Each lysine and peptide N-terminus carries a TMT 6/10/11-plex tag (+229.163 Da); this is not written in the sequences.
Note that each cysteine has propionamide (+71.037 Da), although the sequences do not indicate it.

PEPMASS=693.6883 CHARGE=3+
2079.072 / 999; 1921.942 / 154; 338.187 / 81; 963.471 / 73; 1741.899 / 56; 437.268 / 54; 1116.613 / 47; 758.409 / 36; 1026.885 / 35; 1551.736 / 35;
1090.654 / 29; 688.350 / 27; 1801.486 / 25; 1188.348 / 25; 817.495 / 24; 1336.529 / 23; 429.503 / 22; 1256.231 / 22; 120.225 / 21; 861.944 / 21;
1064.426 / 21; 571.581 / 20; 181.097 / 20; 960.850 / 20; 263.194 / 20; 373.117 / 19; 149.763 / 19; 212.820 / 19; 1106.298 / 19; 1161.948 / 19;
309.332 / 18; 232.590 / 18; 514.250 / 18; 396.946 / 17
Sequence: NGKDQDAEQAPEYR (confidence 0.60)
Fragment annotation:
y2+: 338.187
y8+: 963.471
b4++: 437.268
b6+: 1116.613
b10++: 758.409
b12+: 1741.899
parent+: 2079.072

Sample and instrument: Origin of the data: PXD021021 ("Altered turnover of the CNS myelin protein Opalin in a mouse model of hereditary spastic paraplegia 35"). Biological source: Mus musculus. Proteins were digested with trypsin. Instrument: LTQ Orbitrap Velos. Multiply charged fragments may be listed at their singly charged m/z, since the data were charge-deconvoluted.